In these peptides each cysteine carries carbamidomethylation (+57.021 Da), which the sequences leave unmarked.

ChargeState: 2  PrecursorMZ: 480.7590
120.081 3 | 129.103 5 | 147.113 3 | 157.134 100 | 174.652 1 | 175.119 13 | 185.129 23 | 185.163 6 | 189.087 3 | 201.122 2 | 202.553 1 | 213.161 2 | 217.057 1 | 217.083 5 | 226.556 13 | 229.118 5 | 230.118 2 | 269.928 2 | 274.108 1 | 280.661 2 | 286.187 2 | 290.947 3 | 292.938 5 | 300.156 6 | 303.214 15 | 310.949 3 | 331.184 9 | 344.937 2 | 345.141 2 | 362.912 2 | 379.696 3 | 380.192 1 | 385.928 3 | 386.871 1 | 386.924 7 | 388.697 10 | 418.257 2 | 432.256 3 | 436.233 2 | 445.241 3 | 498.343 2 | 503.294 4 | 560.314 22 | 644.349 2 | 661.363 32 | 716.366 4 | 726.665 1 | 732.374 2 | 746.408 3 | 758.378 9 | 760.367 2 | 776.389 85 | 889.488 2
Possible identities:
* AIDTGAEKR | 99%
Mods: none | Theoretical neutral mass: 959.5036 Da | Precursor mass error: -0.2 ppm | Intensity explained: 80% | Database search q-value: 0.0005 | Precursor neutral mass: 959.503 Da | Cleavage: one end was not made by the enzyme | Stretches of unproven order: none
Matched peaks: a2 157.134, y7 776.389, y6 661.363, b2 185.129, y5 560.314, y2 303.214, y1 175.119, y7++ 388.697, y6++ 331.184, y7-H2O 758.378, b3 300.156, ID internal 229.118, DT internal 217.083, y4 503.294, y8++ 445.241, DT-CO internal 189.087, y7-H2O++ 379.696, y3 432.256, y5++ 280.661, y8-H2O++ 436.233, y2-NH3 286.187, DTGA internal 345.141, ID-CO internal 201.122

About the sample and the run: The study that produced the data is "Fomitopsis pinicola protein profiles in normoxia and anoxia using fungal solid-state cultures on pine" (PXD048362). The biological material was derived from Fomitopsis pinicola. The digest was prepared with trypsin. The instrument was Orbitrap Exploris 480.